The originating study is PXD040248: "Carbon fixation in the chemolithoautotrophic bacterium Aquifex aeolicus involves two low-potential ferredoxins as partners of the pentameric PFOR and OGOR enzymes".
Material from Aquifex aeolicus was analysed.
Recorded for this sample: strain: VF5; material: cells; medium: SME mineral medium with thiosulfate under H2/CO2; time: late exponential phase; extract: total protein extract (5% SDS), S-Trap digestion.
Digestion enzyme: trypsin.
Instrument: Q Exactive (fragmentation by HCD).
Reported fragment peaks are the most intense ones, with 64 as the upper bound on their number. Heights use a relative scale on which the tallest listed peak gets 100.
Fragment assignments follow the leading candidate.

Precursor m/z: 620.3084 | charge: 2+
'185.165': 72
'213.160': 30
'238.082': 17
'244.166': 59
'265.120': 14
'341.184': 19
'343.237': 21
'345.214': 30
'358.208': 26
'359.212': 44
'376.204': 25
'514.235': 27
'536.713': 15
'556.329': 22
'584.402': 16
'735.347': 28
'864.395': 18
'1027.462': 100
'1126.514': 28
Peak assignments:
y8: 1027.46
a2: 185.17
b2: 213.16
y9: 1126.51
y6: 735.35
y8++: 514.24
b3-H2O: 358.21
y7: 864.40
Call: IVYETDEKDK
Reliability: high
Alternative assignments: none
PTMs: none
Theoretical neutral mass: 1238.6030 Da
Error: -0.6 ppm
Share of listed intensity explained: 54%
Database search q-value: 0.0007
Protein match: Phosphoribosylaminoimidazole-succinocarboxamide synthase (purC, O67881)
Taxon: Aquifex aeolicus
Neutral mass: 1238.602 Da